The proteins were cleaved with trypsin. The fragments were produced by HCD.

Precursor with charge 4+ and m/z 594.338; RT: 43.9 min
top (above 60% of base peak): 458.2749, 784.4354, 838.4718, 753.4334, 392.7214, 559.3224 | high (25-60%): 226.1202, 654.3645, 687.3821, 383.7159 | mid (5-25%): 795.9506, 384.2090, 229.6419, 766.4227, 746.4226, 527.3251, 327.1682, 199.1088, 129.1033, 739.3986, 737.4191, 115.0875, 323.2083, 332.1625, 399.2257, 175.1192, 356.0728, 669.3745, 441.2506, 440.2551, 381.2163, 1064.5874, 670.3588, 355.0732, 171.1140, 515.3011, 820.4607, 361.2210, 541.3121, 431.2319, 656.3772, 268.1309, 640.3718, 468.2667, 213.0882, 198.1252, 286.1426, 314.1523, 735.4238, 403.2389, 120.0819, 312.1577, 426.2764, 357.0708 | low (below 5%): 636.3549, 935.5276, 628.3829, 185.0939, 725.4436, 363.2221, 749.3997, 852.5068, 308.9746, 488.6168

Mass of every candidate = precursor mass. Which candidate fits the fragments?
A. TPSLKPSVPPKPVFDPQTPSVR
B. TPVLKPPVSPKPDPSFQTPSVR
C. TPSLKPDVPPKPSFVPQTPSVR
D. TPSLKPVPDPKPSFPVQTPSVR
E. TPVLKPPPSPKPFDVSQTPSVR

C, TPSLKPDVPPKPSFVPQTPSVR.

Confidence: confident, 99%
Peak identities: 175.1192 y1+ | 361.2210 y3+ | 458.2749 y4+ | 229.6419 y4++ | 559.3224 y5+ | 687.3821 y6+ | 784.4354 y7+ | 392.7214 y7++ | 199.1088 b2+ | 286.1426 b3+ | 399.2257 b4+ | 527.3251 b5+ | 739.3986 b7+ | 838.4718 b8+ | 935.5276 b9+ | 468.2667 b9++ | 746.4226 b14++ | 795.9506 b15++ | 441.2506 y4-NH3+ | 541.3121 y5-H2O+ | 669.3745 y6-H2O+ | 670.3588 y6-NH3+ | 766.4227 y7-H2O+ | 383.7159 y7-H2O++ | 384.2090 y7-NH3++ | 268.1309 b3-H2O+ | 381.2163 b4-H2O+ | 820.4607 b8-H2O+ | 737.4191 b14-H2O++ | 171.1140 a2+ | 185.0939 int. PS | 198.1252 int. PQ-CO | 213.0882 int. PD | 226.1202 int. PQ | 312.1577 int. PDV | 314.1523 int. PSF-H2O | 323.2083 int. PPK | 327.1682 int. PQT | 332.1625 int. PSF | 426.2764 int. PSLK | 431.2319 int. PSFV | 440.2551 int. KPDV | 654.3645 int. PPKPSF | 656.3772 int. PKPSFV | 120.0819 imm. F